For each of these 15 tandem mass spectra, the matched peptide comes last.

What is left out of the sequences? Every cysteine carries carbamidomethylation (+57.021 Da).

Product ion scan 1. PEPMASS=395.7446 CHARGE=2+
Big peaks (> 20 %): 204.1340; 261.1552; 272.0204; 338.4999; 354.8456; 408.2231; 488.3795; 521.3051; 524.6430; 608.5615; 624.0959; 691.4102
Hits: {"VGLLFGGK": 0.99}
Monoisotopic mass: 789.4749 Da
Explained intensity: 66%
Matched peaks: 204.1340 [y2], 261.1552 [y3], 408.2231 [y4], 521.3051 [y5], 691.4102 [y7]

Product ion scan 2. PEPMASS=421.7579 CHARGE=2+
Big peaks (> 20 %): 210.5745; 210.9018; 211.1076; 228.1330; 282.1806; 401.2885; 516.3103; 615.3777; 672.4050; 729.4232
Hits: {"VAGVDLLR": 0.98}
Monoisotopic mass: 841.5022 Da
Explained intensity: 54%
Matched peaks: 228.1330 [b3], 401.2885 [y3], 516.3103 [y4], 615.3777 [y5], 672.4050 [y6]

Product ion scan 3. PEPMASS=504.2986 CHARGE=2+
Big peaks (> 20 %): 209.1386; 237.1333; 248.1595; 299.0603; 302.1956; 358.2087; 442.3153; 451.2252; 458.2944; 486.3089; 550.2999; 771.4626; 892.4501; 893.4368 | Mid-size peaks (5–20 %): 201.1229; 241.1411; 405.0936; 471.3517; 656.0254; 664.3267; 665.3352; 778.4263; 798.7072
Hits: {"HVVDVPLTK": 0.95}
Monoisotopic mass: 1006.5811 Da
Explained intensity: 42%
Matched peaks: 209.1386 [a2], 237.1333 [b2], 248.1595 [y2], 451.2252 [b4], 458.2944 [y4], 550.2999 [b5], 771.4626 [y7]

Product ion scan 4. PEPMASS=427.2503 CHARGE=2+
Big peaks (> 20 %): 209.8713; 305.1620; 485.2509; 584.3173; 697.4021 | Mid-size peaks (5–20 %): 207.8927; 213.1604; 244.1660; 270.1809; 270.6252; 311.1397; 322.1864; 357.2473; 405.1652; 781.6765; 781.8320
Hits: {"GVIVYFR": 0.95}
Monoisotopic mass: 852.4858 Da
Explained intensity: 75%
Matched peaks: 213.1604 [int(VI)], 270.1809 [b3], 305.1620 [y2-NH3], 311.1397 [int(YF)], 322.1864 [y2], 485.2509 [y3], 584.3173 [y4], 697.4021 [y5]

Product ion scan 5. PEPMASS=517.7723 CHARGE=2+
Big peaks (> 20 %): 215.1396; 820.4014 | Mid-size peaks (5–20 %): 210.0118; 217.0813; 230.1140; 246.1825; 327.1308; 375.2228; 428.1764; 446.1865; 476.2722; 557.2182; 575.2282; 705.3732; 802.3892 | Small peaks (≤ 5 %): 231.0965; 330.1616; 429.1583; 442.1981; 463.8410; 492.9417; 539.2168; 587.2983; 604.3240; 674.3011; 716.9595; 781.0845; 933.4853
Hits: {"TIDTQTEVK": 0.99}
Monoisotopic mass: 1033.5292 Da
Explained intensity: 73%
Matched peaks: 215.1396 [b2], 217.0813 [int(DT)], 230.1140 [int(TQ)], 231.0965 [int(TE)], 246.1825 [y2], 330.1616 [b3], 375.2228 [y3], 446.1865 [int(DTQT)], 476.2722 [y4], 587.2983 [y5-NH3], 604.3240 [y5], 705.3732 [y6], 802.3892 [y7-H2O], 820.4014 [y7], 933.4853 [y8]

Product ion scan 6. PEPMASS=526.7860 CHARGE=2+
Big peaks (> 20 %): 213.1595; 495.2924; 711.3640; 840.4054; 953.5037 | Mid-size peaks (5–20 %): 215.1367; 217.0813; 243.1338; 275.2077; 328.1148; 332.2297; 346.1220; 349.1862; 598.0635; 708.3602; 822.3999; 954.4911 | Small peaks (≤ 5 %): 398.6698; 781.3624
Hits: {"VLESEYGKK": 0.99}
Monoisotopic mass: 1051.5550 Da
Explained intensity: 92%
Matched peaks: 213.1595 [b2], 215.1367 [int(LE-CO)], 217.0813 [int(ES)], 243.1338 [int(LE)], 275.2077 [y2], 328.1148 [int(ESE-H2O)], 332.2297 [y3], 346.1220 [int(ESE)], 349.1862 [int(YGK)], 495.2924 [y4], 711.3640 [y6], 822.3999 [y7-H2O], 840.4054 [y7], 953.5037 [y8]

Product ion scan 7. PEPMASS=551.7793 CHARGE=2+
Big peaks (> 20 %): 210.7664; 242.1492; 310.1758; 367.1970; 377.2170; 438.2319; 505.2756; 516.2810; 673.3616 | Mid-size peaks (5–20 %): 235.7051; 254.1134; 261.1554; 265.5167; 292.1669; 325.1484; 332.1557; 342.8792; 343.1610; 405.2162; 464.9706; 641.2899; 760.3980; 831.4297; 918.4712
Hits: {"SPSASPAPFNK": 0.99}
Monoisotopic mass: 1101.5455 Da
Explained intensity: 26%
Matched peaks: 254.1134 [b3-H2O], 261.1554 [y2], 325.1484 [b4-H2O], 343.1610 [b4], 505.2756 [y4], 673.3616 [y6], 760.3980 [y7], 831.4297 [y8], 918.4712 [y9]

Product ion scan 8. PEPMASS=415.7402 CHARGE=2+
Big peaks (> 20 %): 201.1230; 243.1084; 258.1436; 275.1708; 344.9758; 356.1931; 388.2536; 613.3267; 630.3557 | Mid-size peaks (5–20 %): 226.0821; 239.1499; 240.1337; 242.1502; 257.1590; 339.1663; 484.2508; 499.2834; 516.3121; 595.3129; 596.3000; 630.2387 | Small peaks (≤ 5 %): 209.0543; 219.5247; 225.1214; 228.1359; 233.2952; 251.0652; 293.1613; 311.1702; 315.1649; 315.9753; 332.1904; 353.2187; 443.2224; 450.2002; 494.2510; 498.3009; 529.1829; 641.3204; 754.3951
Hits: {"SLNQLQK": 0.90}
Monoisotopic mass: 829.4658 Da
Explained intensity: 77%
Matched peaks: 201.1230 [b2], 242.1502 [int(QL)], 243.1084 [int(NQ)], 257.1590 [y2-H2O], 258.1436 [y2-NH3], 275.1708 [y2], 315.1649 [b3], 356.1931 [int(LNQ)], 388.2536 [y3], 443.2224 [b4], 484.2508 [int(NQLQ)], 498.3009 [y4-H2O], 499.2834 [y4-NH3], 516.3121 [y4], 613.3267 [y5-NH3], 630.3557 [y5]

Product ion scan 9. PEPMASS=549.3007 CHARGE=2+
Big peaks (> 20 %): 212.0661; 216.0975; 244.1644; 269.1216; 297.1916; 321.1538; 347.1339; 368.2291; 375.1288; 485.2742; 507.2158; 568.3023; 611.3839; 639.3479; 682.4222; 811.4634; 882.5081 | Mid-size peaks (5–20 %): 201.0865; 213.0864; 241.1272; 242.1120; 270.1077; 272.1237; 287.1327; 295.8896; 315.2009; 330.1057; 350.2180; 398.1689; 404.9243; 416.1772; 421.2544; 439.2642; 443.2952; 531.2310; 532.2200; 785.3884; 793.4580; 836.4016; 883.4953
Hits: {"NTAEAPAKAPK": 0.99}
Monoisotopic mass: 1096.5877 Da
Explained intensity: 59%
Matched peaks: 201.0865 [int(AE)], 216.0975 [b2], 244.1644 [y2], 269.1216 [b3-H2O], 270.1077 [b3-NH3], 272.1237 [int(AEA)], 287.1327 [b3], 297.1916 [y3-H2O], 315.2009 [y3], 368.2291 [int(APAK)], 398.1689 [b4-H2O], 416.1772 [b4], 443.2952 [y4], 611.3839 [y6], 682.4222 [y7], 793.4580 [y8-H2O], 811.4634 [y8], 882.5081 [y9]

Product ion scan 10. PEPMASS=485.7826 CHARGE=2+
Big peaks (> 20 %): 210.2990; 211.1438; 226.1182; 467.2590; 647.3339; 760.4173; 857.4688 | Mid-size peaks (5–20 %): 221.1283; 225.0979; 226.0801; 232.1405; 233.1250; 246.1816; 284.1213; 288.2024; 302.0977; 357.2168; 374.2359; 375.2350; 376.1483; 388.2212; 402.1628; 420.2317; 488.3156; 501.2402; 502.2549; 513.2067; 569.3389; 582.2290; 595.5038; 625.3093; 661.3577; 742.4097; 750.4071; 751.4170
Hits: {"IPLSADQVK": 0.98}
Monoisotopic mass: 969.5495 Da
Explained intensity: 54%
Matched peaks: 211.1438 [b2], 246.1816 [y2], 357.2168 [y3-NH3], 374.2359 [y3], 402.1628 [int(SADQ)], 420.2317 [y8-H2O++], 647.3339 [y6], 742.4097 [y7-H2O], 760.4173 [y7], 857.4688 [y8]

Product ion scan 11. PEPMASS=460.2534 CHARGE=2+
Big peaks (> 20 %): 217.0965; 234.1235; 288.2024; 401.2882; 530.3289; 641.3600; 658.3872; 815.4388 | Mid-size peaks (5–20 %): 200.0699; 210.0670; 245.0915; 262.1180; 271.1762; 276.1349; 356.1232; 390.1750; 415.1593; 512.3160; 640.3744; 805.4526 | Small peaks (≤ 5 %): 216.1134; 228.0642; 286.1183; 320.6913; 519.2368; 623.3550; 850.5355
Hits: {"NFQEILR": 0.99}
Monoisotopic mass: 918.4923 Da
Explained intensity: 71%
Matched peaks: 234.1235 [a2], 245.0915 [b2-NH3], 262.1180 [b2], 271.1762 [y2-NH3], 276.1349 [int(FQ)], 288.2024 [y2], 320.6913 [y5-H2O++], 390.1750 [b3], 401.2882 [y3], 512.3160 [y4-H2O], 530.3289 [y4], 640.3744 [y5-H2O], 641.3600 [y5-NH3], 658.3872 [y5], 805.4526 [y6]

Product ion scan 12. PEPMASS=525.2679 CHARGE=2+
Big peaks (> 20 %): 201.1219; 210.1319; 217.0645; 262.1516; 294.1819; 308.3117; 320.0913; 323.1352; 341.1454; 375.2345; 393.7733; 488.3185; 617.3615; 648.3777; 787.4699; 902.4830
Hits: {"M[+15.9949]DGLELLSR": 0.99}
Monoisotopic mass: 1048.5223 Da
Explained intensity: 57%
Matched peaks: 201.1219 [int(LS)], 262.1516 [y2], 320.0913 [b3], 375.2345 [y3], 488.3185 [y4], 617.3615 [y5], 787.4699 [y7]

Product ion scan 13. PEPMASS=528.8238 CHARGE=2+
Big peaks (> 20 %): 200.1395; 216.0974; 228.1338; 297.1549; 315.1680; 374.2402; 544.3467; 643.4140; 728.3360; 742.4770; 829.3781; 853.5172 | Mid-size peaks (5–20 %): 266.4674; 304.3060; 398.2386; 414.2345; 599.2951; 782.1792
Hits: {"VSQVVGIGAVK": 0.90}
Monoisotopic mass: 1055.6339 Da
Explained intensity: 78%
Matched peaks: 200.1395 [int(QV-CO)], 216.0974 [int(SQ)], 228.1338 [int(QV)], 297.1549 [b3-H2O], 315.1680 [b3], 374.2402 [y4], 414.2345 [b4], 544.3467 [y6], 643.4140 [y7], 742.4770 [y8], 853.5172 [y9-NH3]

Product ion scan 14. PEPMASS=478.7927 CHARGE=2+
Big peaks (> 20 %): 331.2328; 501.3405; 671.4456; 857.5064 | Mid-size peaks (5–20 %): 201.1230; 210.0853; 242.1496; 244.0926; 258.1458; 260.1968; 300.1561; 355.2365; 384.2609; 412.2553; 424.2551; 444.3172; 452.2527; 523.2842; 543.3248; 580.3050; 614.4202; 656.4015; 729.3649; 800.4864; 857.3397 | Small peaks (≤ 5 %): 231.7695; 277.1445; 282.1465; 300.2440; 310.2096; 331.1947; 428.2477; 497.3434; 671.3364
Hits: {"VGEGLGLAIK": 0.99}
Monoisotopic mass: 955.5702 Da
Explained intensity: 69%
Matched peaks: 242.1496 [int(GLA)], 244.0926 [int(GEG)], 258.1458 [a3], 260.1968 [y2], 282.1465 [int(EGL-H2O)], 300.1561 [int(EGL)], 331.2328 [y3], 355.2365 [int(LGLA)], 444.3172 [y4], 501.3405 [y5], 614.4202 [y6], 671.4456 [y7], 800.4864 [y8], 857.5064 [y9]

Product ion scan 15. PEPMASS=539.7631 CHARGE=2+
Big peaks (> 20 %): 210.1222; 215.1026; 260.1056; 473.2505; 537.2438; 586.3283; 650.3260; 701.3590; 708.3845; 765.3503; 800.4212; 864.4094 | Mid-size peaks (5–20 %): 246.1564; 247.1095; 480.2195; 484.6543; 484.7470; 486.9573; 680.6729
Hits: {"DVVDLGGTM[+15.9949]R": 0.99}
Monoisotopic mass: 1077.5125 Da
Explained intensity: 61%
Matched peaks: 215.1026 [b2], 473.2505 [y9-H2O++], 480.2195 [y4], 537.2438 [y5], 586.3283 [y6-CH4SO], 650.3260 [y6], 765.3503 [y7], 800.4212 [y8-CH4SO], 864.4094 [y8]

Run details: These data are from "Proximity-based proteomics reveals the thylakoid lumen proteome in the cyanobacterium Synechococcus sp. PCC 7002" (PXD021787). The study covers Synechococcus sp. and Picosynechococcus sp. PCC 7002. Sample conditions: strain: PCC 7002; material: cells; medium: A+ medium, 37 °C, continuous light; treatment: biotin-phenol 2.5 mM 30 min then H2O2 10 mM 1 min (APEX2 labelling); extract: streptavidin enrichment of biotinylated proteins, on-bead trypsin digest. Protease: trypsin. Measurements were performed with Q Exactive HF-X as the instrument. Fragment m/z values are singly charged equivalents where a charge could be assigned, and as recorded otherwise.